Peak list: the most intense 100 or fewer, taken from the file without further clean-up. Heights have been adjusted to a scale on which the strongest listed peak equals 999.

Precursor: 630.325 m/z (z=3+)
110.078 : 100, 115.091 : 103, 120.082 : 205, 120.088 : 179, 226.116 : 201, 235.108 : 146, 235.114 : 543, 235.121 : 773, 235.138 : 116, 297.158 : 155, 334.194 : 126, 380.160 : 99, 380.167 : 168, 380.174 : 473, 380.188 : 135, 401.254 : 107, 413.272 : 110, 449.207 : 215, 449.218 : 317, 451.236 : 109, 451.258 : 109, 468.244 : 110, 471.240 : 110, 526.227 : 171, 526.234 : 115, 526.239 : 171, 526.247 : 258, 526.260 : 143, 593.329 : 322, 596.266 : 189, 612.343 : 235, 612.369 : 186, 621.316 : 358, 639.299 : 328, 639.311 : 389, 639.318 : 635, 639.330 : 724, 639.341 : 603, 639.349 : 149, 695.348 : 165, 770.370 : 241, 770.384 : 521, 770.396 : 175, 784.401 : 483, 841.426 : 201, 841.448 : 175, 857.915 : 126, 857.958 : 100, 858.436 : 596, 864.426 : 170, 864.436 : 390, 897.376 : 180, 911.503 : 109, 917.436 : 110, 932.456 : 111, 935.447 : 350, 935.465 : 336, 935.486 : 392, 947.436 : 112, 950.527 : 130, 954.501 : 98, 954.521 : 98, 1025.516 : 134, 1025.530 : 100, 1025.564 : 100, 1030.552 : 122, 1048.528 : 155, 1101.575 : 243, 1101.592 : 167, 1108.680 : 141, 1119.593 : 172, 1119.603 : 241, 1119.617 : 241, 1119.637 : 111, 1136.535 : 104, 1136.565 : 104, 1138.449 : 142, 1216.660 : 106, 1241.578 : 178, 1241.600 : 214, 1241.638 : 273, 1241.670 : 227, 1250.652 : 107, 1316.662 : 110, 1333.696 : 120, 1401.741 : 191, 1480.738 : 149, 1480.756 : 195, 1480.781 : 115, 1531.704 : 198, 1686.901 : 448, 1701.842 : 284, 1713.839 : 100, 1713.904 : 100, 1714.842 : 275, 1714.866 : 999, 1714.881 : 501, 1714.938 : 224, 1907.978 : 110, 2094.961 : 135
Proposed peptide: HPYQLPQALAPHVDFVG (confidence 0.99)
Backbone bonds with an ion: 10 of 16
Protein's organism: Homo sapiens
Neutral mass: 1887.953 Da
Identified fragments:
770.38	y7
841.43	y8
954.50	y9
1025.53	y10
1250.65	y12
235.12	b2
526.24	b4
639.33	b5
864.44	b7
935.47	b8
468.24	b8^2
1119.59	b10
1216.66	b11
784.40	b14^2
1714.87	b15
1136.57	y11-NH3
380.17	b3-H2O
621.32	b5-H2O
1030.55	b9-H2O
1101.59	b10-H2O
297.16	internal PQA
695.35	internal PHVDFV
120.08	imm(F)

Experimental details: Derived from Homo sapiens. Sample conditions: run type: fraction series; strain: IHW09072; material: HLA-homozygous B lymphoblastoid cells; medium: RPMI with 15% fetal bovine serum and sodium pyruvate; extract: HLA-DQ-bound peptides (SPVL3 antibody affinity eluate); fraction: RP-HPLC fraction 23. Protease treatment was omitted before the peptides were measured. The instrument was TripleTOF 5600.